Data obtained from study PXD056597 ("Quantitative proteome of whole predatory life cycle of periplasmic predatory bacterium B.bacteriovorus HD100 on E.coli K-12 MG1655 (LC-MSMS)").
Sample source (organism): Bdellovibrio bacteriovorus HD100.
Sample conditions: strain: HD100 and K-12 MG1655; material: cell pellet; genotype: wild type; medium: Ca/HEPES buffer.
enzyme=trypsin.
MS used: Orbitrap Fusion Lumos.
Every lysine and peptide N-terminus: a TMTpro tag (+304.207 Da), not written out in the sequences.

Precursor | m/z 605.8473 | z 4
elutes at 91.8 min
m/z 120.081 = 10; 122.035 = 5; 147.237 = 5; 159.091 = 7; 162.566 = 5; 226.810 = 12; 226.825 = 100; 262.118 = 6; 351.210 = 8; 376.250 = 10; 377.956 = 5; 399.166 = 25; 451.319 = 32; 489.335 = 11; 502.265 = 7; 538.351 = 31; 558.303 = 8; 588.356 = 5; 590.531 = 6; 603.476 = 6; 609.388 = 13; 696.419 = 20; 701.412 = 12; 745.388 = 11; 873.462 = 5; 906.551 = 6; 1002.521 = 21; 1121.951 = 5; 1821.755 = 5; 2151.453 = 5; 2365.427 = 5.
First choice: ALDPWDLLAQSPISASK, firm, 99%
Elemental formula: C98[13C]14H180N22[15N]4O32; Calculated monoisotopic mass: 2419.3608 Da; Cleavages seen: 9 of 16; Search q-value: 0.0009; Protein: YusX protein (yusX, Q6MHE7); Neutral mass: 2419.360 Da; Residues the ladder does not order: D3-P4, W5-D6, L7-S11, P12-I13
Annotation:
m/z 120.081 = 10 [none]; 122.035 = 5 [none]; 147.237 = 5 [none]; 159.091 = 7 [W immonium]; 162.566 = 5 [none]; 226.810 = 12 [none]; 226.825 = 100 [none]; 262.118 = 6 [none]; 351.210 = 8 [none]; 376.250 = 10 [b(1)]; 377.956 = 5 [none]; 399.166 = 25 [DPW internal]; 451.319 = 32 [y(1)]; 489.335 = 11 [b(2)]; 502.265 = 7 [none]; 538.351 = 31 [y(2)]; 558.303 = 8 [none]; 588.356 = 5 [none]; 590.531 = 6 [none]; 603.476 = 6 [none]; 609.388 = 13 [y(3)]; 696.419 = 20 [y(4)]; 701.412 = 12 [b(4)]; 745.388 = 11 [none]; 873.462 = 5 [none]; 906.551 = 6 [y(6)]; 1002.521 = 21 [b(6)]; 1121.951 = 5 [none]; 1821.755 = 5 [none]; 2151.453 = 5 [none]; 2365.427 = 5 [none].